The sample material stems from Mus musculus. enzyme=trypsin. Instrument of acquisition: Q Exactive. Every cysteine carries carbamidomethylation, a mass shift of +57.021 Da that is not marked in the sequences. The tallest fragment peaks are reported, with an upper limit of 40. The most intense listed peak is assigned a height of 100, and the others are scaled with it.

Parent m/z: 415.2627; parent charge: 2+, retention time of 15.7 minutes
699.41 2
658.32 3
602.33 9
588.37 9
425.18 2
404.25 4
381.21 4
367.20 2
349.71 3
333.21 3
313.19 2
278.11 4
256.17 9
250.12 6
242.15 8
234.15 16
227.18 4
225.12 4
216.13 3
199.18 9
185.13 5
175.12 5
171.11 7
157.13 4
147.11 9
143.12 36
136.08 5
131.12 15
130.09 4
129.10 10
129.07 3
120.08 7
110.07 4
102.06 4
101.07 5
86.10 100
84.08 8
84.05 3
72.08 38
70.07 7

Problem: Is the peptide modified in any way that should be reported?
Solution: The answer is no.

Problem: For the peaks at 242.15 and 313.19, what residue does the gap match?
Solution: The gap equals 71.04 and corresponds to alanine (A), which has a residue mass of 71.04.

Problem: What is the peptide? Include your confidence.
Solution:
  LQAIAVSK (near certain, 99%)

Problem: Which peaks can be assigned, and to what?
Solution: y(1) (147.11), y(2) (234.15), y(3) (333.21), y(4) (404.25), y(6) (588.37), b(2) (242.15), b(3) (313.19), y(1)-H2O (129.10), y(1)-NH3 (130.09), y(2)-H2O (216.13), y(7)-NH3 (699.41), y(7)-H2O 2+ (349.71), b(2)-NH3 (225.12), internal AV-CO (143.12), internal AI-CO (157.13), internal AV (171.11), internal AI (185.13), internal AIA (256.17), imm V (72.08), imm Q-NH3 (84.05), imm K-NH3 (84.08), imm L/I (86.10), imm Q (101.07)

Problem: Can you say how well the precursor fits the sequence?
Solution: Theory gives m/z 415.2607; the error is then +4.7 ppm.

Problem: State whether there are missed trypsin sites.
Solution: No.

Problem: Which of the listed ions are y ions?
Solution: y1, y2, y3, y4 and y6.

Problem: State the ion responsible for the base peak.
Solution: The ion at m/z 86.10 is imm L/I, corresponding to the immonium ion of leucine or isoleucine.